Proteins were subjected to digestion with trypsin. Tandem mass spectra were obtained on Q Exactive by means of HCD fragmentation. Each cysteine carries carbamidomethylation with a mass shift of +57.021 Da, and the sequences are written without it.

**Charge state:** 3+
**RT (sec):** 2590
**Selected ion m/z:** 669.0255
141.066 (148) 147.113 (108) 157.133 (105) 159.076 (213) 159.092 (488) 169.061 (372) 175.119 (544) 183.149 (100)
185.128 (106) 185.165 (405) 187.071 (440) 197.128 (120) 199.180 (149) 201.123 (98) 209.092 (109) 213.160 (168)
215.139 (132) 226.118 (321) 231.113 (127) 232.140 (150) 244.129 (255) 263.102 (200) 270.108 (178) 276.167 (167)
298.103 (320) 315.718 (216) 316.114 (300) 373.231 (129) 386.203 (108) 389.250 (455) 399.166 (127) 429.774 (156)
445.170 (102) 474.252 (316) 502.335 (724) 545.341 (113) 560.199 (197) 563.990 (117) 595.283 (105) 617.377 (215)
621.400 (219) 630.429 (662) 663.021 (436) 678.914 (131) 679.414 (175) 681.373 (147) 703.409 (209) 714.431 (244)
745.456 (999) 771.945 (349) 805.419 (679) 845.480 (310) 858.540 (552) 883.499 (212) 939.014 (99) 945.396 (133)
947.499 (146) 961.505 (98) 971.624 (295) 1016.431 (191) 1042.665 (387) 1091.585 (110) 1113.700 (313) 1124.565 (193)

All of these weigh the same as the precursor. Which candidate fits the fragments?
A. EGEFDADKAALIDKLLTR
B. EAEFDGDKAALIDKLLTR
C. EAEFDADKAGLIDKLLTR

A = EGEFDADKAALIDKLLTR. The counts of b and y ions that match are 20 for A, 15 for B and 11 for C.

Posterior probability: 0.99
Marked peaks: 157.133 [internal AL-28], 159.076 [a2], 169.061 [b2-18], 175.119 [y1], 185.128 [internal AL], 187.071 [b2], 197.128 [internal LT-18], 215.139 [internal LT], 244.129 [internal DK], 263.102 [internal FD], 276.167 [y2], 298.103 [b3-18], 315.718 [y5^2], 316.114 [b3], 373.231 [y6^2], 386.203 [internal ADKA], 389.250 [y3], 429.774 [y7^2], 445.170 [b4-18], 502.335 [y4], 560.199 [b5-18], 563.990 [y15^3], 621.400 [y11^2], 630.429 [y5], 663.021 [precursor-18^3], 678.914 [y12^2], 679.414 [y12^2 iso1], 714.431 [y13^2], 745.456 [y6], 771.945 [y14^2], 845.480 [y15^2], 858.540 [y7], 945.396 [b9-18], 971.624 [y8], 1016.431 [b10-18], 1042.665 [y9], 1113.700 [y10]